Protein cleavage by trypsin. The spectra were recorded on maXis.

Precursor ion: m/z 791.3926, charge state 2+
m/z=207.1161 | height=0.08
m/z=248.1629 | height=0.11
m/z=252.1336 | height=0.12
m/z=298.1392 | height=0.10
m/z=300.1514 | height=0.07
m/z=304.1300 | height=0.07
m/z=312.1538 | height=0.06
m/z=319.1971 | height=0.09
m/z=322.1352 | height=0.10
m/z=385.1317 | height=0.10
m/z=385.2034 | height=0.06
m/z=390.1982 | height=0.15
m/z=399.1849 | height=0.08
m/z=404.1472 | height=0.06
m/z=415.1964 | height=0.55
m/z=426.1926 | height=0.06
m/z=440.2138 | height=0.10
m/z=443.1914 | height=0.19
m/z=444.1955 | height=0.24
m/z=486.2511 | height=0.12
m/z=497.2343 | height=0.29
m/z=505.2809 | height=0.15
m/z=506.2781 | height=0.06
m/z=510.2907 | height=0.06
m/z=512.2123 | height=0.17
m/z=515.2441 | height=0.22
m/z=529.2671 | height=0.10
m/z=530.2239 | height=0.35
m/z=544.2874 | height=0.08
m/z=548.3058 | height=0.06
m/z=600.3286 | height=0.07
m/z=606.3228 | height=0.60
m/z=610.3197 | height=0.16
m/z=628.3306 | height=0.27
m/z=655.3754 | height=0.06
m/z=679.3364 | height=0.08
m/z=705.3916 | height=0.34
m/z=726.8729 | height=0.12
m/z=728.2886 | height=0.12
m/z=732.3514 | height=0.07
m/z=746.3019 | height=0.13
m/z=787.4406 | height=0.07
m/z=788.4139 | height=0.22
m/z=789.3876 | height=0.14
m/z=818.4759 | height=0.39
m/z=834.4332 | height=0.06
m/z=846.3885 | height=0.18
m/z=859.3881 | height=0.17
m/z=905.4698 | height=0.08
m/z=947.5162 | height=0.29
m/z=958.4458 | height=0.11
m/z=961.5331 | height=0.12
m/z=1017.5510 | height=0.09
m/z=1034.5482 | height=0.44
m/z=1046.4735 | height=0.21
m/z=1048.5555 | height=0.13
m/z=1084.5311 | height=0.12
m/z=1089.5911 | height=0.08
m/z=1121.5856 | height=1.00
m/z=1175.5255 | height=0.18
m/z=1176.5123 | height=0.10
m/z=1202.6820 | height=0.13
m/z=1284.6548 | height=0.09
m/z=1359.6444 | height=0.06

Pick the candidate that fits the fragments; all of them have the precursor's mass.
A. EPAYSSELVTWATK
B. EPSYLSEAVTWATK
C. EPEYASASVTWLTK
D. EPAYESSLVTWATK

Pick A, EPAYSSELVTWATK.

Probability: 99%
Fragment assignments: [(248.16, "y2"), (298.14, "b3"), (319.20, "y3"), (443.19, "b4-H2O"), (505.28, "y4"), (530.22, "b5-H2O"), (606.32, "y5"), (705.39, "y6"), (726.87, "y13++"), (746.30, "b7-H2O"), (818.48, "y7"), (859.39, "b8-H2O"), (947.52, "y8"), (958.45, "b9-H2O"), (1034.55, "y9"), (1121.59, "y10"), (1284.65, "y11")]